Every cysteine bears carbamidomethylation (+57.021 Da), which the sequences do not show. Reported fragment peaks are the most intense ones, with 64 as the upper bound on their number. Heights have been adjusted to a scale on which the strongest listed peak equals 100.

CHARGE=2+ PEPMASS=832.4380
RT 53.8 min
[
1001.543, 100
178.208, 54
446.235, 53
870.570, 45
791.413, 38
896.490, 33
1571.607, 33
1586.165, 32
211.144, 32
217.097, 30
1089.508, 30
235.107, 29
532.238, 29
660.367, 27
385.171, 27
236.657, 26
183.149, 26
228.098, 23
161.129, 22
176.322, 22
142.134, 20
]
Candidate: FSLSDLPIMTLGANGK
Chance of being right: 90%
PTMs: none | Elemental formula: C74H122N18O23S | Theoretical neutral mass: 1662.8651 Da | Mass error: -2.2 ppm | Bond coverage: 5 of 15 | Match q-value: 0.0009 | Taxon: Flavobacterium johnsoniae
Identified fragments: {"183.149": "internal-LP-CO", "211.144": "internal-LP", "217.097": "b2-H2O", "235.107": "b2", "446.235": "y5", "532.238": "b5-H2O", "660.367": "y7", "791.413": "y8", "1001.543": "y10"}

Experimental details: This sample is of Flavobacterium johnsoniae UW101 origin. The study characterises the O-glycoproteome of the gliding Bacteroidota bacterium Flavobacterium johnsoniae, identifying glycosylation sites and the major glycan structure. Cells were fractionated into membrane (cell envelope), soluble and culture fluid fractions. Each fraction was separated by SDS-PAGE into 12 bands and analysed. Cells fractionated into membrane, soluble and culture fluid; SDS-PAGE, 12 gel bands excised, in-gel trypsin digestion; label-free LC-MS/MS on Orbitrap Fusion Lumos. The sample: strain: UW101; extract: SDS-PAGE gel bands, trypsin digest. The protease used was trypsin. Spectra from Orbitrap Fusion Lumos.